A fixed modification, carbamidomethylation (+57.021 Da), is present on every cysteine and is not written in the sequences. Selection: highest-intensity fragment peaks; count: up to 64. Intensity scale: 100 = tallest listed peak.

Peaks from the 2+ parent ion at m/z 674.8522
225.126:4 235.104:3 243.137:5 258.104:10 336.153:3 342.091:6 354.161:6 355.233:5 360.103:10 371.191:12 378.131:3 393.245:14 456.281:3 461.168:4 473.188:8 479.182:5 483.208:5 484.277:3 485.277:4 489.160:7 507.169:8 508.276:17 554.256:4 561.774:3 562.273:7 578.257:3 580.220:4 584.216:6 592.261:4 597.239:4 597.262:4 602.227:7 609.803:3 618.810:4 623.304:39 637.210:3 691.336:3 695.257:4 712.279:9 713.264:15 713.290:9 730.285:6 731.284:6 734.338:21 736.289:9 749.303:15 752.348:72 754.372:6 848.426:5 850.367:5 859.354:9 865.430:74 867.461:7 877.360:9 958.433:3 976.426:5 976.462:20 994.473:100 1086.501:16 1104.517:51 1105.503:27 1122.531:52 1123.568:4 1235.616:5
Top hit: ILQELEDDFVK
Confidence: firm
PTMs: none | Molecular formula: C61H97N13O21 | Calculated mass: 1347.6922 Da | Mass error: -1.7 ppm | Explained intensity: 71% | Backbone bonds with an ion: 8 of 10 | Protein: Serine palmitoyltransferase 1 (lcb1, O59682) | Location: 249-259 | Organism: Schizosaccharomyces pombe
Peak annotations: 393.245 = y3 +FVK | 508.276 = y4 +D | 623.304 = y5 +D | 752.348 = y6 +E | 865.430 = y7 +L | 994.473 = y8 +E | 1122.531 = y9 +Q | 561.774 = y9++ | 1235.616 = y10 +L | 355.233 = b3 +ILQ | 484.277 = b4 +E | 734.338 = y6-H2O | 976.462 = y8-H2O | 1104.517 = y9-H2O | 1105.503 = y9-NH3 | 609.803 = y10-NH3++ | 1086.501 = b9-NH3 | 456.281 = a4 | 342.091 = int. EDD-H2O | 360.103 = int. EDD | 371.191 = int. LQE | 378.131 = int. DDF | 473.188 = int. LEDD | 507.169 = int. EDDF

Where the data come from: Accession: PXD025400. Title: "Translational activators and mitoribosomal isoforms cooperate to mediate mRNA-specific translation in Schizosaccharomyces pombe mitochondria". Sample source (organism): Schizosaccharomyces pombe 927. Conditions of this sample: material: mitochondria; extract: anti-cMyc immunoprecipitate. Peptides were produced with trypsin as the protease. Instrument of acquisition: timsTOF Pro.